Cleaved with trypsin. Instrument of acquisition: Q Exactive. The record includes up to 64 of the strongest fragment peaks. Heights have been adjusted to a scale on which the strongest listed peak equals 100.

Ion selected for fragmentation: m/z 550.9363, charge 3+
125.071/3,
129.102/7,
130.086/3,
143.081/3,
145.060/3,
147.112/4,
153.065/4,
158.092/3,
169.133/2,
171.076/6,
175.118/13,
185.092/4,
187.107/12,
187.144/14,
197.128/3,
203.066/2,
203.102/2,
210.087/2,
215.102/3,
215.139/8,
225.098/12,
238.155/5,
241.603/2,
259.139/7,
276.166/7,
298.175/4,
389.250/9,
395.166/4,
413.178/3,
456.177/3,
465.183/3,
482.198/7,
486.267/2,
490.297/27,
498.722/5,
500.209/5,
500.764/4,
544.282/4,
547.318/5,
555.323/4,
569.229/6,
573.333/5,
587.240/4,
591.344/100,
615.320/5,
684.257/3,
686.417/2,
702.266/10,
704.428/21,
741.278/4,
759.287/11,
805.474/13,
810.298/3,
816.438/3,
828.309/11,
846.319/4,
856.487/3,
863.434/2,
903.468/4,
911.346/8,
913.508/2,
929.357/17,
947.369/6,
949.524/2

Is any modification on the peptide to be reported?
No, there is none to report.

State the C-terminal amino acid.
Arginine [R].

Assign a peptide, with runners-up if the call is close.
1. HSSTSSDGSTITTITR [99%]

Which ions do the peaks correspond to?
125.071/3 unassigned,
129.102/7 unassigned,
130.086/3 unassigned,
143.081/3 unassigned,
145.060/3 internal-GS,
147.112/4 unassigned,
153.065/4 unassigned,
158.092/3 y1-NH3,
169.133/2 unassigned,
171.076/6 unassigned,
175.118/13 y1,
185.092/4 internal-TT-H2O,
187.107/12 unassigned,
187.144/14 internal-TI-CO,
197.128/3 internal-TI-H2O,
203.066/2 internal-SD,
203.102/2 internal-TT,
210.087/2 unassigned,
215.102/3 unassigned,
215.139/8 internal-TI,
225.098/12 b2,
238.155/5 unassigned,
241.603/2 b5-H2O++,
259.139/7 y2-NH3,
276.166/7 y2,
298.175/4 unassigned,
389.250/9 y3,
395.166/4 b4-H2O,
413.178/3 b4,
456.177/3 unassigned,
465.183/3 b10-H2O++,
482.198/7 b5-H2O,
486.267/2 unassigned,
490.297/27 y4,
498.722/5 unassigned,
500.209/5 b5,
500.764/4 unassigned,
544.282/4 unassigned,
547.318/5 unassigned,
555.323/4 unassigned,
569.229/6 b6-H2O,
573.333/5 y5-H2O,
587.240/4 b6,
591.344/100 y5,
615.320/5 unassigned,
684.257/3 b7-H2O,
686.417/2 y6-H2O,
702.266/10 b7,
704.428/21 y6,
741.278/4 b8-H2O,
759.287/11 b8,
805.474/13 y7,
810.298/3 unassigned,
816.438/3 unassigned,
828.309/11 b9-H2O,
846.319/4 b9,
856.487/3 unassigned,
863.434/2 unassigned,
903.468/4 unassigned,
911.346/8 unassigned,
913.508/2 unassigned,
929.357/17 b10-H2O,
947.369/6 b10,
949.524/2 y9

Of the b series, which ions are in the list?
b2, b4, b5, b6, b7, b8, b9 and b10.